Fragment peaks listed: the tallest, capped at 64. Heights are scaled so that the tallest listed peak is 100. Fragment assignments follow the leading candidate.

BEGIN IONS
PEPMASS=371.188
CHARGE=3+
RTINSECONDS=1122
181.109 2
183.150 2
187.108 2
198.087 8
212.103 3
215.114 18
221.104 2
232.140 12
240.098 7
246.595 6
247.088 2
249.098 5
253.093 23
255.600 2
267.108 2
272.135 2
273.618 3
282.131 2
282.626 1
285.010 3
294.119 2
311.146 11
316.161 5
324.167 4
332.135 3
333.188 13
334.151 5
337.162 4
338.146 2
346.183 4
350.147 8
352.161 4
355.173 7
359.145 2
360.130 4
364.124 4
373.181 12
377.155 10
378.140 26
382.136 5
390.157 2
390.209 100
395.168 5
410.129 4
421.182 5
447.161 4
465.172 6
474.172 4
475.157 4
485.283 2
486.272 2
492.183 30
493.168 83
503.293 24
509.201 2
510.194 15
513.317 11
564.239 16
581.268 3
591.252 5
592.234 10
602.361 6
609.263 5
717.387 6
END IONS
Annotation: 232.140 -> y2, 333.188 -> y3, 390.209 -> y4, 503.293 -> y5, 602.361 -> y6, 717.387 -> y7, 395.168 -> b3, 198.087 -> b3++, 510.194 -> b4, 255.600 -> b4++, 609.263 -> b5, 215.114 -> y2-NH3, 316.161 -> y3-NH3, 373.181 -> y4-NH3, 485.283 -> y5-H2O, 240.098 -> b2-H2O, 377.155 -> b3-H2O, 378.140 -> b3-NH3, 492.183 -> b4-H2O, 493.168 -> b4-NH3, 246.595 -> b4-H2O++, 247.088 -> b4-NH3++, 591.252 -> b5-H2O, 592.234 -> b5-NH3, 581.268 -> a5, 249.098 -> EH-H2O internal, 253.093 -> HD internal, 267.108 -> EH internal, 352.161 -> HDV internal, 364.124 -> EHD-H2O internal, 382.136 -> EHD internal
Candidates, best first: {"QEHDVLGTGR": "99%"}
Modifications: none
Cleavages seen: 6 of 9
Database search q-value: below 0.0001
Protein match: Flagellum targeting protein kharon1 (LMXM_36_5850, E9AU20)
Location: 314-323
Species: Leishmania mexicana
Observed mass: 1110.542 Da
Stretches of unproven order: Q1-H3, G9-R10

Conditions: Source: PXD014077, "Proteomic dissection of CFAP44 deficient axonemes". The origin of the sample is Leishmania mexicana MHOM/GT/2001/U1103. Conditions of this sample: strain: MHOM/GT/2001/U1103 Cas9 T7; material: flagellar skeletons (axonemes) of promastigotes; genotype: parental (Cas9 T7); extract: detergent- and salt-insoluble flagellar skeleton fraction. Proteins were cut into peptides with trypsin. Instrument = Q Exactive; fragmentation = HCD.